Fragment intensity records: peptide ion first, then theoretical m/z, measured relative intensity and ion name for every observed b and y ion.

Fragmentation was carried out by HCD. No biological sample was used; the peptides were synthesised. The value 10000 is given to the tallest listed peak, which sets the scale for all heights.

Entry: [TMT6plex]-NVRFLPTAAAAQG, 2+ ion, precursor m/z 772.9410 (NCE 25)
[204.098,2500] "y2"
[275.135,1200] "y3"
[344.213,200] "b1"
[346.172,500] "y4"
[417.209,400] "y5"
[443.282,200] "b2"
[478.798,100] "b6²⁺"
[529.321,400] "b7²⁺"
[564.840,800] "b8²⁺"
[599.383,200] "b3"
[600.359,3501] "b9²⁺"
[635.877,7402] "b10²⁺"
[671.396,8599] "b11²⁺"
[686.347,1100] "y8"
[735.425,10000] "b12²⁺"
[746.451,200] "b4"
[799.431,100] "y9"
[859.535,1400] "b5"
[1057.636,100] "b7"
[1128.673,400] "b8"
[1199.710,800] "b9"
[1201.669,200] "y12"
[1270.747,1100] "b10"
[1341.784,1600] "b11"

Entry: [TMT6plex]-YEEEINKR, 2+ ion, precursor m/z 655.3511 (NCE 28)
[175.119,8701] "y1"
[393.234,4900] "b1"
[522.276,5200] "b2"
[651.319,10000] "b3"
[659.383,4199] "y5"
[788.426,2400] "y6"
[917.469,2600] "y7"
[1135.583,6001] "b7"

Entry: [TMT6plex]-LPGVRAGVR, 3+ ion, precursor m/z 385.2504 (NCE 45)
[175.119,10000] "y1"
[274.187,400] "y2"
[279.677,100] "y5²⁺"
[331.209,1600] "y3"
[343.254,8599] "b1"
[357.722,200] "y7²⁺"
[376.753,900] "b5²⁺"
[402.246,3101] "y4"
[406.248,1400] "y8²⁺"
[440.307,1200] "b2"
[440.782,400] "b7²⁺"
[497.328,4299] "b3"
[558.347,400] "y5"
[596.397,500] "b4"
[811.490,200] "y8"

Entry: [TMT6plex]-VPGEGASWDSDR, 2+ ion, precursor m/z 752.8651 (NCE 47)
[175.119,10000] "y1"
[290.146,700] "y2"
[329.239,6299] "b1"
[377.178,6699] "y3"
[383.162,200] "y6²⁺"
[426.291,100] "b2"
[483.313,300] "b3"
[492.205,600] "y4"
[612.355,300] "b4"
[669.377,600] "b5"
[678.284,400] "y5"
[740.414,300] "b6"
[765.316,400] "y6"
[827.446,200] "b7"
[836.353,200] "y7"
[893.375,600] "y8"
[1022.417,200] "y9"
[1079.439,300] "y10"
[1176.492,600] "y11"

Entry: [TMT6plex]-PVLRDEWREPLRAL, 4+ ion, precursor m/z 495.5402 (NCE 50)
[132.102,3101] "y1"
[203.139,800] "y2"
[285.192,400] "y5²⁺"
[327.223,1000] "b1"
[348.242,800] "b4²⁺"
[359.240,2700] "y3"
[405.755,6001] "b5²⁺"
[426.291,10000] "b2"
[427.914,2000] "b8³⁺"
[470.277,3999] "b6²⁺"
[472.324,2900] "y4"
[503.279,800] "b10³⁺"
[520.804,1200] "y8²⁺"
[539.375,1899] "b3"
[540.974,500] "b11³⁺"
[563.316,1400] "b7²⁺"
[569.377,7300] "y5"
[585.325,1600] "y9²⁺"
[698.420,1300] "y6"

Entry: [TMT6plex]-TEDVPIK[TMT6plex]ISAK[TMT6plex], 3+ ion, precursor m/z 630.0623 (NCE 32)
[331.218,900] "b1"
[376.276,1000] "y1"
[447.313,1000] "y2"
[460.260,900] "b2"
[502.847,2000] "y5²⁺"
[534.345,3000] "y3"
[559.389,200] "y6²⁺"
[575.287,8398] "b3"
[607.915,6201] "y7²⁺"
[621.379,3999] "b7²⁺"
[647.429,2300] "y4"
[657.450,10000] "y8²⁺"
[674.356,2900] "b4"
[677.921,2600] "b8²⁺"
[714.963,1200] "y9²⁺"
[721.437,1400] "b9²⁺"
[756.956,1000] "b10²⁺"
[771.409,200] "b5"
[779.484,1700] "y10²⁺"
[884.493,500] "b6"
[1004.687,400] "y5"
[1214.824,600] "y7"
[1354.835,200] "b8"

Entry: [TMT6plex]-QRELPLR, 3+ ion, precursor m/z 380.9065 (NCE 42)
[175.119,10000] "y1"
[193.132,800] "y3²⁺"
[257.669,3101] "b2²⁺"
[288.203,1600] "y2"
[322.190,7402] "b3²⁺"
[358.229,3201] "b1"
[378.732,2700] "b4²⁺"
[385.256,6802] "y3"
[392.245,300] "y6²⁺"
[427.258,900] "b5²⁺"
[498.340,1600] "y4"
[514.330,200] "b2"
[627.382,1300] "y5"
[643.372,200] "b3"
[783.484,200] "y6"

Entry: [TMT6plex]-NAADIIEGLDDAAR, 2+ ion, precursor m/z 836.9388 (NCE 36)
[175.119,4600] "y1"
[246.156,600] "y2"
[317.193,9600] "y3"
[344.213,4099] "b1"
[415.250,3101] "b2"
[432.220,6802] "y4"
[486.287,1899] "b3"
[547.247,600] "y5"
[601.314,10000] "b4"
[660.331,200] "y6"
[714.398,4399] "b5"
[717.353,3101] "y7"
[827.482,2700] "b6"
[846.395,900] "y8"
[956.525,1600] "b7"
[959.479,1200] "y9"
[1013.547,900] "b8"
[1072.563,2700] "y10"
[1126.631,200] "b9"
[1187.590,600] "y11"
[1241.657,600] "b10"
[1258.627,800] "y12"
[1329.664,700] "y13"
[1356.684,500] "b11"
[1427.722,200] "b12"

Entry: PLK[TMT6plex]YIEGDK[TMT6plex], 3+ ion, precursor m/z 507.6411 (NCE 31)
[211.144,1000] "b2"
[284.705,6201] "b3²⁺"
[366.236,5098] "b4²⁺"
[376.276,3401] "y1"
[422.778,1000] "b5²⁺"
[491.303,1000] "y2"
[515.810,100] "b7²⁺"
[548.324,4500] "y3"
[568.402,2100] "b3"
[655.890,3000] "y7²⁺"
[677.367,10000] "y4"
[712.432,1200] "y8²⁺"
[731.465,800] "b4"
[790.451,2000] "y5"
[844.549,200] "b5"
[953.514,800] "y6"

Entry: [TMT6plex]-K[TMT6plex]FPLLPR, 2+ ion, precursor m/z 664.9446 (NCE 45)
[175.119,6794] "y1"
[272.172,7821] "y2"
[385.256,1924] "y3"
[472.820,10000] "b4²⁺"
[529.362,2309] "b5²⁺"
[587.428,9105] "b1"
[595.393,4361] "y5"
[734.497,4746] "b2"
[742.461,2949] "y6"
[831.549,1410] "b3"
[944.633,3334] "b4"
[1057.717,898] "b5"

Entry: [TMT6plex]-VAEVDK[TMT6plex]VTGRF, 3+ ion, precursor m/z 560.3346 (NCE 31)
[166.086,454] "y1"
[329.239,1818] "b1"
[400.276,909] "b2"
[468.795,10000] "y6²⁺"
[480.257,454] "y4"
[529.318,2727] "b3"
[550.839,4092] "b6²⁺"
[575.843,2727] "y8²⁺"
[579.325,454] "y5"
[600.374,4546] "b7²⁺"
[628.387,454] "b4"
[640.364,1364] "y9²⁺"
[650.897,2727] "b8²⁺"
[675.883,6362] "y10²⁺"
[679.408,2273] "b9²⁺"
[743.414,7729] "b5"

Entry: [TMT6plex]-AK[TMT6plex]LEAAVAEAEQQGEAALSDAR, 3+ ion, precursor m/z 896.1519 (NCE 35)
[175.119,1100] "y1"
[246.156,7900] "y2"
[301.207,300] "b1"
[329.736,300] "b2²⁺"
[361.183,400] "y3"
[386.278,500] "b3²⁺"
[448.215,1100] "y4"
[450.800,3201] "b4²⁺"
[486.318,3799] "b5²⁺"
[521.837,10000] "b6²⁺"
[561.299,1000] "y5"
[571.371,7202] "b7²⁺"
[606.889,5698] "b8²⁺"
[632.336,1300] "y6"
[658.465,500] "b2"
[671.411,6899] "b9²⁺"
[703.373,2400] "y7"
[706.929,3201] "b10²⁺"
[771.451,2300] "b11²⁺"
[832.416,800] "y8"
[835.480,1100] "b12²⁺"
[889.437,4500] "y9"
[899.509,400] "b13²⁺"
[900.592,900] "b4"
[928.020,200] "b14²⁺"
[971.629,1300] "b5"
[992.541,400] "b15²⁺"
[1017.496,2300] "y10"
[1028.060,200] "b16²⁺"
[1042.666,2200] "b6"
[1141.734,1600] "b7"
[1145.555,1801] "y11"
[1212.772,1000] "b8"
[1274.597,1500] "y12"
[1341.814,1100] "b9"
[1345.634,1600] "y13"
[1412.851,600] "b10"
[1474.677,900] "y14"
[1541.894,600] "b11"
[1545.714,1400] "y15"
[1644.782,300] "y16"
[1669.953,200] "b12"
[1715.819,200] "y17"
[1786.857,200] "y18"